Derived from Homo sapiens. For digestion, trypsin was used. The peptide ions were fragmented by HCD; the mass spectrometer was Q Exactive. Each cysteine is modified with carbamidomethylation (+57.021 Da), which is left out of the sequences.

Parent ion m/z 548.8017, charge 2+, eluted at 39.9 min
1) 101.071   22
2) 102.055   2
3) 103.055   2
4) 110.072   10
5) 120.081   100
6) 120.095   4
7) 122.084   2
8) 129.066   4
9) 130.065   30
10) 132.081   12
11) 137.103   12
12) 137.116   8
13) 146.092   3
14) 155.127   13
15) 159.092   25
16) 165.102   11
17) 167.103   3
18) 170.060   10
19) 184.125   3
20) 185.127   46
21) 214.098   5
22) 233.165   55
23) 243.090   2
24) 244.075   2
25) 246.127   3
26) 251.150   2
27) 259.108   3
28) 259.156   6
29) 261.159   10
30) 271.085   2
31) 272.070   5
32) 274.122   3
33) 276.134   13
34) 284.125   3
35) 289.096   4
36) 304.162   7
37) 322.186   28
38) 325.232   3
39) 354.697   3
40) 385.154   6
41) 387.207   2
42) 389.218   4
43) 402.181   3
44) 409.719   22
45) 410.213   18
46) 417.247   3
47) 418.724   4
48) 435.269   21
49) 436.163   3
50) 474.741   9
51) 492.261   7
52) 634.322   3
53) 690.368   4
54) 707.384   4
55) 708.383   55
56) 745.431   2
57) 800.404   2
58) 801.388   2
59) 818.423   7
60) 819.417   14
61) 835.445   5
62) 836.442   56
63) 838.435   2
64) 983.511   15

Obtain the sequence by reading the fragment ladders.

The 2+ precursor at m/z 548.8017 corresponds to a neutral mass of 1095.589 Da.

Start at 19.018 (water plus a proton) and follow the y series from the C-terminus:
y1 185.127: +166.109 = R(+10.01)
y2 322.186: +137.059 = H
y3 435.269: +113.083 = L/I
y5 708.383: +273.114 = tentatively C(+57.02) + L/I, or S + W, order unknown
y6 836.442: +128.059 = Q
y7 983.511: +147.069 = F
Gap from the last y ion to MH+: 113.09 = L/I

We read the b series from the N-terminus, starting from a proton (1.007):
b2 261.159: +260.152 = tentatively F + L/I, order unknown
b3 389.218: +128.059 = Q

Together the steps give LFQ[273.114 Da]LHR[Label:13C(6)15N(4)], with each open stretch written as its mass. Read L as L or I.

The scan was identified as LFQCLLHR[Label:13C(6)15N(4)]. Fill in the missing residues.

Gap 273.114 -> C[Carbamidomethyl]L (273.115)
The peptide's calculated mass is 1095.589 Da.

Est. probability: 99%
Matched peaks:
185.127  y1
322.186  y2
435.269  y3
708.383  y5
354.697  y5++
836.442  y6
418.724  y6++
983.511  y7
492.261  y7++
261.159  b2
389.218  b3
819.417  y6-NH3
410.213  y6-NH3++
233.165  a2
246.127  CL-CO internal
251.150  LH internal
274.122  CL internal
276.134  FQ internal
289.096  QC internal
387.207  CLL internal
402.181  QCL internal
436.163  FQC internal
101.071  immonium Q
110.072  immonium H
120.081  immonium F